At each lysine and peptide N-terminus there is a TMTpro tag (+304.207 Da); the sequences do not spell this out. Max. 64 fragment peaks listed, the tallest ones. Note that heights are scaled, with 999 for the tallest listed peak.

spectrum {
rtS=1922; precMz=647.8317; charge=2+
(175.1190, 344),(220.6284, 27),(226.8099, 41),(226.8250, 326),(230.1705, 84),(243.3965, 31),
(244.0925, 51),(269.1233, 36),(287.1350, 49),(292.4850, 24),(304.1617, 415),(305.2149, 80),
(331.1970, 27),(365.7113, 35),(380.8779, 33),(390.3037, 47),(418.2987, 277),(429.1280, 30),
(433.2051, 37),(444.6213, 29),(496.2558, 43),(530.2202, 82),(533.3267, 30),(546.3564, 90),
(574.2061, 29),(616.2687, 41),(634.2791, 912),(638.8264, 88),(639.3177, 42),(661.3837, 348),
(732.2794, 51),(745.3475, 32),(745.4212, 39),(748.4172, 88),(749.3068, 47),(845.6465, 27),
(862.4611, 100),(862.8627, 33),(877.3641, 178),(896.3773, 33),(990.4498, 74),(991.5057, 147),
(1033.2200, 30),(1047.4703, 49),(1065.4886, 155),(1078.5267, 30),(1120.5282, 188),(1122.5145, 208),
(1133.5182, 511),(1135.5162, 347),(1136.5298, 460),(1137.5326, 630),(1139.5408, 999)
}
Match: LQDSNEER [99%]
Elemental formula: C46[13C]7H88N14[15N]2O21 | Error: +0.2 ppm | Share of listed intensity explained: 43% | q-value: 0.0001 | Protein's organism: Bdellovibrio bacteriovorus | Stretches of unproven order: none
Assignments: y1 175.1190, int QD 244.0925, y2-NH3 287.1350, y2 304.1617, whole tag 305.2149, a1 390.3037, b1 418.2987, y3 433.2051, y4-NH3 530.2202, b2 546.3564, y5-H2O 616.2687, y5 634.2791, p-H2O^2 638.8264, p-NH3^2 639.3177, b3 661.3837, y6-NH3 732.2794, b4 748.4172, y6 749.3068, b5 862.4611, y7 877.3641, b6 991.5057

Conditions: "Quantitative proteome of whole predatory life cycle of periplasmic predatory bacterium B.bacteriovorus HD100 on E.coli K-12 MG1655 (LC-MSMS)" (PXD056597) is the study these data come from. Organism(s): Bdellovibrio bacteriovorus HD100. Conditions of this sample: strain: HD100 and K-12 MG1655; material: cell pellet; genotype: wild type; medium: Ca/HEPES buffer. Digestion: trypsin. The mass spectrometer was Orbitrap Fusion Lumos.